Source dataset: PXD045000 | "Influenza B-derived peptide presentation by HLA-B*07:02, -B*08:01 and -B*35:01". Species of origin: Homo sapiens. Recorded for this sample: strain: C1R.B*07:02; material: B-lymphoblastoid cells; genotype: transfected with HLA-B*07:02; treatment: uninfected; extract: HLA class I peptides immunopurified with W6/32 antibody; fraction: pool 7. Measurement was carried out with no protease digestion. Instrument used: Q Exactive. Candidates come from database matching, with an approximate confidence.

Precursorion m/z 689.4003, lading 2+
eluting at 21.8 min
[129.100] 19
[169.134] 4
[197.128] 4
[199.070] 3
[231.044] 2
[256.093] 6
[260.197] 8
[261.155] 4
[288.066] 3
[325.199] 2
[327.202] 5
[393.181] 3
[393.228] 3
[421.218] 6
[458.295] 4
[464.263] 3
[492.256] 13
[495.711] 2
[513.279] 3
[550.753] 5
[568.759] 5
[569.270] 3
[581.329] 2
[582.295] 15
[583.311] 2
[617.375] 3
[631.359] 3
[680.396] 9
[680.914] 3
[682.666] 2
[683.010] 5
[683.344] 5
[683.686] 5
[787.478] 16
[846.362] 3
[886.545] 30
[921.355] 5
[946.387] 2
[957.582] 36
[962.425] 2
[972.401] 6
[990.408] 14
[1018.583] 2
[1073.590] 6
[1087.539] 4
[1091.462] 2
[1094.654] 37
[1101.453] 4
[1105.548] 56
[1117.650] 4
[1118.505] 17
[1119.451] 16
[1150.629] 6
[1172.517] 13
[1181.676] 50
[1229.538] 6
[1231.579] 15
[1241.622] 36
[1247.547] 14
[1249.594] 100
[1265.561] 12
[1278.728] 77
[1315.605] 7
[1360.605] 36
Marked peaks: 261.155 -> y3; 617.375 -> y6; 787.478 -> y8; 886.545 -> y9; 957.582 -> y10; 1181.676 -> y12; 1278.728 -> y13; 197.128 -> b2; 421.218 -> b4; 492.256 -> b5; 1018.583 -> b10; 1117.650 -> b11; 631.359 -> y13-NH3^2+; 169.134 -> a2; 464.263 -> a5; 680.396 -> prec-H2O^2+
Call: VPSHAVVARTVGGK
Probability correct: 0.99
Molecular formula: C60H104N20O17
Error: -2.0 ppm
Protein: Serotransferrin (TF, Q29443)
Protein positions: 269-282
Organism: Bos taurus
Neutral mass: 1376.786 Da